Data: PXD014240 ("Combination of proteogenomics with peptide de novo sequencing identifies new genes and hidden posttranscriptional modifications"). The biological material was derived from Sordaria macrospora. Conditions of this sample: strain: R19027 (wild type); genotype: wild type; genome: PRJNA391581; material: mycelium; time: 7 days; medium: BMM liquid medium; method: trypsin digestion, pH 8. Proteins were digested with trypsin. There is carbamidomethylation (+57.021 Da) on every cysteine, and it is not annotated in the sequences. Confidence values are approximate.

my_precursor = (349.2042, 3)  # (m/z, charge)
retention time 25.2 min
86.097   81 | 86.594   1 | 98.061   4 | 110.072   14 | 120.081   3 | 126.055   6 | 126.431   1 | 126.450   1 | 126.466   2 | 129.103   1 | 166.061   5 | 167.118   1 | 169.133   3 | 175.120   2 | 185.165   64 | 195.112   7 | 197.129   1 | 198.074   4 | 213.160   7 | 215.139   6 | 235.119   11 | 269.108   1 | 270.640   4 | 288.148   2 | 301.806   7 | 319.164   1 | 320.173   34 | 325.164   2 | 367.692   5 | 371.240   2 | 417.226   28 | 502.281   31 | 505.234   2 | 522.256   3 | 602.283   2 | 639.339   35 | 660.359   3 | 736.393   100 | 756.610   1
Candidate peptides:
  LVPPHMRPV - 0.99
PTMs: none
Elemental formula: C48H80N14O10S
Explained intensity: 87%
Cleavages seen: 6 of 8
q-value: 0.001
Protein match: Protein kinase domain-containing protein (SMACR_04408, A0A8S8ZN98)
Position in protein: 341-349
Peptide ends: one end was not made by the enzyme
Stretches of unproven order: L1-V2, P8-V9
Peaks accounted for:
| m/z | ion |
|---|---|
| 215.139 | y2 |
| 371.240 | y3 |
| 502.281 | y4 |
| 639.339 | y5 |
| 320.173 | y5^2+ |
| 736.393 | y6 |
| 417.226 | y7^2+ |
| 213.160 | b2 |
| 197.129 | y2-H2O |
| 185.165 | a2 |
| 167.118 | internal-PP-CO |
| 195.112 | internal-PP |
| 235.119 | internal-PH |
| 269.108 | internal-HM |
| 288.148 | internal-MR |
| 86.097 | L/I immonium |
| 110.072 | H immonium |